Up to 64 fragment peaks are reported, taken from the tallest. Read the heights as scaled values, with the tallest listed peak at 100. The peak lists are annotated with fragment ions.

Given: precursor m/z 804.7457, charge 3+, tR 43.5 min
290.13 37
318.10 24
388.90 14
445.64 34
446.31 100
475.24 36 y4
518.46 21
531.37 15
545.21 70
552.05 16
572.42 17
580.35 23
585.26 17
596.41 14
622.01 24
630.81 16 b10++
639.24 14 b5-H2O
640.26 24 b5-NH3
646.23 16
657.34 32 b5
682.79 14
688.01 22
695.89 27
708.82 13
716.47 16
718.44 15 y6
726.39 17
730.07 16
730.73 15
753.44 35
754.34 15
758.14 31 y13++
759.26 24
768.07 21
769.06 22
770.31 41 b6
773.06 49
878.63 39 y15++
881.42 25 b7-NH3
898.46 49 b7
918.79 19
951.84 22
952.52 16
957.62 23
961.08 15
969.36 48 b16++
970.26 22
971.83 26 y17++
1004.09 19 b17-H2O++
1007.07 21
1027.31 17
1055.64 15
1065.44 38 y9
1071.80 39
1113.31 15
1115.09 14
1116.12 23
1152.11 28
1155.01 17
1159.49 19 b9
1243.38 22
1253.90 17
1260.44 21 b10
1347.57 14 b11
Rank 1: [Carbamidomethyl]-QREADIQNFTSFISKDSIQK, probability 70%
Measured neutral mass: 2411.215 Da

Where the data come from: This one is from Mus musculus. Experimental condition: material: heart ventricle lysate. The digest was prepared with trypsin. These are CID spectra acquired on LTQ Orbitrap Discovery. The fragment scans are low resolution (about ±0.5 m/z).